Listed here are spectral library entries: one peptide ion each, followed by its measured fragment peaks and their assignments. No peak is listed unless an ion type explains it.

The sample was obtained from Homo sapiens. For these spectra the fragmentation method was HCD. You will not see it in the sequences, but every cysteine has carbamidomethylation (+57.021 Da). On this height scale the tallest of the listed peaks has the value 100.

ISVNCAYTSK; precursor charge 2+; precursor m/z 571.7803
129.102 100 y1-H2O+
130.086 21 y1-NH3+
136.075 22 Y immonium
147.113 47 y1+
159.112 32 internal-SV-CO
169.097 12 internal-SV-H2O
173.128 51 a2+
183.113 15 b2-H2O+
187.108 13 internal-SV
201.123 61 b2+
214.118 34 internal-VN
234.144 32 y2+
275.080 16 internal-NC
282.180 15 b3-H2O+
335.192 35 y3+
346.117 19 internal-NCA
498.254 30 y4+
569.293 21 y5+
729.323 29 y6+
826.337 12 y7-NH3+
843.365 61 y7+
942.432 36 y8+
1029.465 50 y9+
Match confidence: very strong